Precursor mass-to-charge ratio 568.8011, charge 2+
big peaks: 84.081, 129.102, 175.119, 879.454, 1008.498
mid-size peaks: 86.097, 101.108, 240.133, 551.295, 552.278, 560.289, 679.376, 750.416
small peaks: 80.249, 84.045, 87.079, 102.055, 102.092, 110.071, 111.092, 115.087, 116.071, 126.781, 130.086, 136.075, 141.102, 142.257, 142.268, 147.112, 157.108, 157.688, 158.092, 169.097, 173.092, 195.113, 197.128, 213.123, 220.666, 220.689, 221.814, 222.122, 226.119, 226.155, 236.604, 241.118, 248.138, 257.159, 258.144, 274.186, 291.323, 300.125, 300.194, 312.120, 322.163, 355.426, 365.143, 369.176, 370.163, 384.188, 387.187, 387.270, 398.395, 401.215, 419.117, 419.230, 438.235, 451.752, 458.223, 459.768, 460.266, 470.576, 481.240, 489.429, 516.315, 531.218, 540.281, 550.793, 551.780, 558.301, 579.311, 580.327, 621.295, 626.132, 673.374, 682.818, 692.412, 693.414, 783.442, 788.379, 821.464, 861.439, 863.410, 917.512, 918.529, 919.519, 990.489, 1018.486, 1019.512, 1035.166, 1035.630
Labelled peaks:
175.119 y1 +R
274.186 y2 +V
387.270 y3 +L
516.315 y4 +E
679.376 y5 +Y
750.416 y6 +A
879.454 y7 +E
1008.498 y8 +E
258.144 b2 +KE
387.187 b3 +E
458.223 b4 +A
863.410 b7 +YEL
157.108 y1-H2O
158.092 y1-NH3
257.159 y2-NH3
861.439 y7-H2O
990.489 y8-H2O
240.133 b2-H2O
241.118 b2-NH3
369.176 b3-H2O
370.163 b3-NH3
101.108 a1
560.289 parent-NH3 2+
84.045 imm(E-H2O)
84.081 imm(K-NH3)
86.097 imm(L/I)
102.055 imm(E)
136.075 imm(Y)
Proposed peptides:
* KEEAYELVR 0.99
Chemical formula: C50H81N13O17
Calculated mass: 1135.5873 Da
Precursor error: +0.3 ppm
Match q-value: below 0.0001
Source protein: N-alpha-acetyltransferase 15, NatA auxiliary subunit (NAA15, Q9BXJ9)
Organism: Homo sapiens
Measured neutral mass: 1135.588 Da
Order not fixed by the main ion series: none
Looks chimeric with: RQVSSPKPQIIYGAR (3+, m/z 567.33): b5 558.301, y6 692.412, b7 783.442, y8 917.512

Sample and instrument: Organism of origin: Homo sapiens. Conditions of this sample: strain: HEK293; material: cell lysate; extract: GFP-Trap affinity pull-down. Enzymatic digestion was performed using trypsin. Tandem mass spectra were obtained on Q Exactive HF-X by means of HCD fragmentation.